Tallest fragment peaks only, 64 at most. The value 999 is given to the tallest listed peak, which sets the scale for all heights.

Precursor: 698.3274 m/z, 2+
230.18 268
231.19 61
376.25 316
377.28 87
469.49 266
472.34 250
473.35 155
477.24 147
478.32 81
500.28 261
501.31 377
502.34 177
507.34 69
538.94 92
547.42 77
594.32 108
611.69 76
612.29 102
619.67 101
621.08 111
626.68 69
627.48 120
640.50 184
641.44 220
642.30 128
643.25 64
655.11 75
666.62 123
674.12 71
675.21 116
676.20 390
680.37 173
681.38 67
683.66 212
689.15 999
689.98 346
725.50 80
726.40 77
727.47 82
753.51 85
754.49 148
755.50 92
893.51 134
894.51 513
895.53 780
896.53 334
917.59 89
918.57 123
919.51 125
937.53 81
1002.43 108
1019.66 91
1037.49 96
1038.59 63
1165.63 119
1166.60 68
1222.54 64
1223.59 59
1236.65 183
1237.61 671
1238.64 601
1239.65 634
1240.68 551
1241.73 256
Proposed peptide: [Acetyl]-MEQQDQSMK[TMT6plex]
ID confidence: 0.90
Mods: acetylation on the N-terminus and a TMT 6/10/11-plex tag on K9
Theoretical neutral mass: 1394.6373 Da
Mass error: +2.1 ppm
Explained intensity: 16%
Cleavages seen: 6 of 8
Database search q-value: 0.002
Protein match: Solute carrier family 2, facilitated glucose transporter member 5 (SLC2A5, P22732)
Taxon: Homo sapiens
Precursor neutral mass: 1394.640 Da
Residues the ladder does not order: Q3-D5
Fragment ions: precursor-H2O++ 689.15, y1 376.25, y3 594.32, b8-H2O 1002.43, y1 isotope 377.28, y7++ 547.42, y8++ 611.69, b5 674.12, y2 507.34, y8 1222.54, y8 isotope 1223.59

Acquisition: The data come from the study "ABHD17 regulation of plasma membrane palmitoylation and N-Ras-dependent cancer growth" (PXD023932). The sample analysed here came from Homo sapiens. Sample details: strain: OCI-AML3; material: cells. Proteins were subjected to digestion with trypsin. The fragments were produced by CID. Fragment m/z values are accurate only to about 0.5.